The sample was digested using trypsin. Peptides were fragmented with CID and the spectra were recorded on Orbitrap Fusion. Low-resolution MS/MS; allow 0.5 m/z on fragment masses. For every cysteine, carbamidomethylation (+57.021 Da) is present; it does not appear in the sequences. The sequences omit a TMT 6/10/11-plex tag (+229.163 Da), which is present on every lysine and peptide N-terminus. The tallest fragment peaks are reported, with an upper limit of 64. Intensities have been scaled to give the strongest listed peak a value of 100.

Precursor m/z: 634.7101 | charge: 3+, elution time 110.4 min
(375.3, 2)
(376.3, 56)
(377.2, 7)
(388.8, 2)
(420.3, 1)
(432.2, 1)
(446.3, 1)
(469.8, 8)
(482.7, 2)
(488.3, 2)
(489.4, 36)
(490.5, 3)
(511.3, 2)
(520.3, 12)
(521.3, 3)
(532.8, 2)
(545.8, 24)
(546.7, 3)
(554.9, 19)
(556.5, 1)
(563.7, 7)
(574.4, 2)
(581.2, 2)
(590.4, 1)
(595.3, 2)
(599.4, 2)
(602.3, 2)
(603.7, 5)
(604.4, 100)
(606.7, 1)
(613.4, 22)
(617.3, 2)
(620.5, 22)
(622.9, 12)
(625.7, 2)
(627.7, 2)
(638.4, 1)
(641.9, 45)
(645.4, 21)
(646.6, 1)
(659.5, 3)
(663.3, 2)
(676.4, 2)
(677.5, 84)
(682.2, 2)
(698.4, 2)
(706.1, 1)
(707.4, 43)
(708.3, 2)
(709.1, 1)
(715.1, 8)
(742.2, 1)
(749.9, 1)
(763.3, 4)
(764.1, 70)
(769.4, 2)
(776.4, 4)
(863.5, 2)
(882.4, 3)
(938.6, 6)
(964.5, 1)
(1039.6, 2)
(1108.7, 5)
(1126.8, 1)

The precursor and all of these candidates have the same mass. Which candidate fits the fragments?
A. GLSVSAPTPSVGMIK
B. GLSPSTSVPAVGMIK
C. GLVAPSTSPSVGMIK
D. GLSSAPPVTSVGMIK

D; GLSSAPPVTSVGMIK. Tally of matched b and y ions: 11 for A, 9 for B, 11 for C and 19 for D.

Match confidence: 99%
Fragment matches: 376.3 is y1, 489.4 is y2, 620.5 is y3, 677.5 is y4, 776.4 is y5, 574.4 is b4, 645.4 is b5, 938.6 is b8, 469.8 is b8 2+, 1039.6 is b9, 520.3 is b9 2+, 613.4 is b11 2+, 641.9 is b12 2+, 707.4 is b13 2+, 764.1 is b14 2+, 659.5 is y4-H2O, 1108.7 is b10-H2O, 554.9 is b10-H2O 2+, 604.4 is b11-H2O 2+, 377.2 is y1 isotope, 490.5 is y2 isotope